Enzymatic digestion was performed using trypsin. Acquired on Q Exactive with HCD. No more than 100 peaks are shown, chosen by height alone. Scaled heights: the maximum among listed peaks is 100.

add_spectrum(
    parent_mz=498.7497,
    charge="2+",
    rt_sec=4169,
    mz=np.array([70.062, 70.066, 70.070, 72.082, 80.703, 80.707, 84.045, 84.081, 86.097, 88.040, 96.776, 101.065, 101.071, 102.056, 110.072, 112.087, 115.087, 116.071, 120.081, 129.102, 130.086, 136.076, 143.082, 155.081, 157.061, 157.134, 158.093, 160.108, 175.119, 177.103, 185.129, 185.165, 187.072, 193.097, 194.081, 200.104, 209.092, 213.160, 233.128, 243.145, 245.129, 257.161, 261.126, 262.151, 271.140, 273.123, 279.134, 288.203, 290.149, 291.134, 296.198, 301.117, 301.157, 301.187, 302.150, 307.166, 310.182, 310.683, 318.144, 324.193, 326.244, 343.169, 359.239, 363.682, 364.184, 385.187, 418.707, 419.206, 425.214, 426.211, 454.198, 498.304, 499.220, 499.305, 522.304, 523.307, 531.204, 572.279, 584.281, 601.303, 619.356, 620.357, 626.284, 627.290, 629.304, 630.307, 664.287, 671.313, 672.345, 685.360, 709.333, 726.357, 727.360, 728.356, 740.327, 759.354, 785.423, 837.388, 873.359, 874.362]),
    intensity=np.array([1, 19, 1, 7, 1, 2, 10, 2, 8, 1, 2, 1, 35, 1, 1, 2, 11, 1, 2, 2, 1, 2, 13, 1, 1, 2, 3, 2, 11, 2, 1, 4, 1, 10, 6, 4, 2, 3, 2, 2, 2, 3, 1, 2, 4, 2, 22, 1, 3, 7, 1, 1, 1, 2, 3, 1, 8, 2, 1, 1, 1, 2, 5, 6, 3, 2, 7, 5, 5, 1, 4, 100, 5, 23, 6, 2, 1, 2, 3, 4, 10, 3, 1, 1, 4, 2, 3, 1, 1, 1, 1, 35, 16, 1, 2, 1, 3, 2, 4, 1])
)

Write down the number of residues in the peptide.
Length: 9 residues.

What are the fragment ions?
- y1, 175.12
- y2, 262.15
- y5, 629.30
- y6, 726.36
- y6²⁺, 363.68
- b2, 143.08
- b3, 271.14
- b5, 425.21
- b6, 572.28
- y1-NH3, 158.09
- y6-NH3, 709.33
- y7-NH3, 837.39
- y7-H2O²⁺, 418.71
- a2, 115.09
- a3, 243.15
- int. PGF, 302.15
- imm P, 70.07
- imm Q-NH3, 84.05
- imm Q, 101.07
- imm R-NH3, 112.09
- imm F, 120.08
- imm Y, 136.08
- y6²⁺ iso1, 364.18
- y7-H2O²⁺ iso1, 419.21
- b5 iso1, 426.21
- y5 iso1, 630.31
- y6 iso1, 727.36
- y6 iso2, 728.36

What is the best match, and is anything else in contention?
AAQPGFYSR (99%)